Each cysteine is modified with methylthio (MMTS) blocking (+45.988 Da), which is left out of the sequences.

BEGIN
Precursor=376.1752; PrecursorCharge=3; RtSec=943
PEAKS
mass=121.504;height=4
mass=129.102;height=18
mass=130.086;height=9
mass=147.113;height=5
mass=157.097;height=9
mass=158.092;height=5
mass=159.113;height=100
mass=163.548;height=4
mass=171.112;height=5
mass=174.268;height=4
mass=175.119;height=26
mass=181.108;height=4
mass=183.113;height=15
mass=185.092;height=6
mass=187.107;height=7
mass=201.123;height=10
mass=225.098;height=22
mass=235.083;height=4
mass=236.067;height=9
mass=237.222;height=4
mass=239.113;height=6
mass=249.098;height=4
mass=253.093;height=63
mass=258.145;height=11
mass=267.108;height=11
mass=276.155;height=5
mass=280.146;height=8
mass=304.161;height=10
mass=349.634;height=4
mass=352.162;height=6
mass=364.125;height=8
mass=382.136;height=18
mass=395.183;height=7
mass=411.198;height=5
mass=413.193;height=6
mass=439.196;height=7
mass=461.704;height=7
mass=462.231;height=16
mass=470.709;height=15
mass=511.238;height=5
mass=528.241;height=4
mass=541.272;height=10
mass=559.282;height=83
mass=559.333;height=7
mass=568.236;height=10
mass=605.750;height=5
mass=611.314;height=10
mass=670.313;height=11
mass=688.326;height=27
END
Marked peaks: y1 +R at 175.119, y2 +E at 304.161, y4 +SA at 462.231, y5 +P at 559.282, y5^2 at 280.146, y6 +E at 688.326, y7^2 +H at 413.193, y8^2 +D at 470.709, b2 +SV at 187.107, b4 +DH at 439.196, b5 +E at 568.236, y1-NH3 at 158.092, y5-H2O at 541.272, y6-H2O at 670.313, y8-H2O^2 at 461.704, y9-H2O^2 at 511.238, a2 at 159.113, a4 at 411.198, int. PS-CO at 157.097, int. PS at 185.092, int. DH-CO at 225.098, int. HE-CO at 239.113, int. HE-H2O at 249.098, int. DH at 253.093, int. HE at 267.108, int. VDH at 352.162, int. DHE-H2O at 364.125, int. DHE at 382.136
Leading candidate: SVDHEPSAER [0.99]
Mods: none | Monoisotopic mass: 1125.5051 Da | Cleavages seen: 7 of 9 | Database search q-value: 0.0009

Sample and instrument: Species sampled: Marchantia polymorpha. Digestion: trypsin. Mass spectrometer: Orbitrap Exploris 480. Fragmentation method: HCD.